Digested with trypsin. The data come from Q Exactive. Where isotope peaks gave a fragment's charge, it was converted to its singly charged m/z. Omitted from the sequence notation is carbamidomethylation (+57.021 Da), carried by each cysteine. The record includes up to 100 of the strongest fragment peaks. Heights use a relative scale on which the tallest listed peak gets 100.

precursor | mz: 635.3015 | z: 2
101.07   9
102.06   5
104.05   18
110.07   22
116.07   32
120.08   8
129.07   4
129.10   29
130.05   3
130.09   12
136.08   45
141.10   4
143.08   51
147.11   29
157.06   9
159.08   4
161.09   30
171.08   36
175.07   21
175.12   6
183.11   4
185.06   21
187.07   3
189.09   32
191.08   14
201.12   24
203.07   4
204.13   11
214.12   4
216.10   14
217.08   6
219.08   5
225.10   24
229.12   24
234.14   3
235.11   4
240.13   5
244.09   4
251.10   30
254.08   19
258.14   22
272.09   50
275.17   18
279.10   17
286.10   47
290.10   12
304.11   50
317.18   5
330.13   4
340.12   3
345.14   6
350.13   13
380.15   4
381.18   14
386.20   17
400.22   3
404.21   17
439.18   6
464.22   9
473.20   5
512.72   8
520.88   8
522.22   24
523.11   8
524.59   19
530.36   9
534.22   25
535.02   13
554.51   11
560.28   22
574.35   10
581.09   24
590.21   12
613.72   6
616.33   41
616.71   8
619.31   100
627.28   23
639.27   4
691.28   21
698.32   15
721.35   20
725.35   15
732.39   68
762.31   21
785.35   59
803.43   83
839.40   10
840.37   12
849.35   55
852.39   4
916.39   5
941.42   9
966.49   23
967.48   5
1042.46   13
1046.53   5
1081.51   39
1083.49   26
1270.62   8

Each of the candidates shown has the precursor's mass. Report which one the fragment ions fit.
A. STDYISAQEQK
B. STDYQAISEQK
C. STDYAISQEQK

C = STDYAISQEQK. Matched b and y ions per candidate: 8 for A, 8 for B and 10 for C.

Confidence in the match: 0.99
Labelled peaks:
147.11,y1
275.17,y2
404.21,y3
619.31,y5
732.39,y6
803.43,y7
966.49,y8
1081.51,y9
189.09,b2
304.11,b3
129.10,y1-H2O
130.09,y1-NH3
258.14,y2-NH3
386.20,y3-H2O
171.08,b2-H2O
286.10,b3-H2O
161.09,a2
345.14,int SQE
350.13,int DYA
380.15,int TDY
400.22,int AISQ
473.20,int SQEQ
101.07,immonium Q
102.06,immonium E
136.08,immonium Y